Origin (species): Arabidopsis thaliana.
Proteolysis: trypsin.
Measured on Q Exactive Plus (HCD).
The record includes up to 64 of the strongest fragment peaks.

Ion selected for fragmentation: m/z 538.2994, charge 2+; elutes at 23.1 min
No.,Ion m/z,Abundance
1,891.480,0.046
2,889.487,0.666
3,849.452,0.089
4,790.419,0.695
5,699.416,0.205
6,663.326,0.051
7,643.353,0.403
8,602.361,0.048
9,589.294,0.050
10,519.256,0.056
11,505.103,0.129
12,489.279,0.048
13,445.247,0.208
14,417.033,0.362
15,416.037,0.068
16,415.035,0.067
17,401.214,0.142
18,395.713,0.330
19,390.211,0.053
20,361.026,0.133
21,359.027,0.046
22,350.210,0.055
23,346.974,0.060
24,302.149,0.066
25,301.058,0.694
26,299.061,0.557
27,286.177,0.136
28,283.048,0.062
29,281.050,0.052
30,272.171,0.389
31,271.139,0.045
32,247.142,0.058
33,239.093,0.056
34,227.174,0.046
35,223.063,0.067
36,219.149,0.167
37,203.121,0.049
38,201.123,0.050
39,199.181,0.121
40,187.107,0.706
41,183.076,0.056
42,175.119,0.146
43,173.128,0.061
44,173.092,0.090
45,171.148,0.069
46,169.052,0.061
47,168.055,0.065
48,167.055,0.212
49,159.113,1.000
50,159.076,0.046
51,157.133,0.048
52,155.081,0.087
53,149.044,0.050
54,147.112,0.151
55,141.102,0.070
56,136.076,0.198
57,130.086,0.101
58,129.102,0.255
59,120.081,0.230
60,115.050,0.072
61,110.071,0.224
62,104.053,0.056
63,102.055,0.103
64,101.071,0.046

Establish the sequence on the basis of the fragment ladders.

With a charge of 2+, the precursor at m/z 538.2994 amounts to 1074.584 Da as a neutral molecule.

y-ion ladder, read starting at the C-terminus, from H2O plus a proton (19.018):
y1 175.119: +156.101 = R
y2 272.171: +97.052 = P
y3 401.214: +129.043 = E
y ion 643.353: +242.139 = a gap (could be E + L/I, or K + N, in either order)
y ion 790.419: +147.066 = F
y ion 889.487: +99.068 = V
End of the y ladder to MH+: 186.10 = a gap (could be S + V, in either order)

The b series is read from the N-terminus and starts from a proton (1.007):
b2 187.107: +186.100 = a gap (could be S + V, in either order)
b3 286.177: +99.070 = V

Reading, N- to C-terminus: <186.100>VF<242.139>EPR (unresolved stretches are given as masses).

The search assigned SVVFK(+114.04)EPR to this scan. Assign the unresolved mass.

186.100 Da is SV, whose residues add up to 186.100.
242.139 Da is K(+114.04), whose residues add up to 242.138.
Total: 1074.582 Da calculated, 1074.584 Da from the precursor.

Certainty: 0.99
Explained peaks: 175.119 y1, 272.171 y2, 401.214 y3, 643.353 y4, 790.419 y5, 395.713 y5++, 889.487 y6, 445.247 y6++, 187.107 b2, 286.177 b3, 159.113 a2, 219.149 int VF-CO, 247.142 int VF, 390.211 int FK(+114.04), 489.279 int VFK(+114.04), 519.256 int FK(+114.04)E, 102.055 E immonium, 120.081 F immonium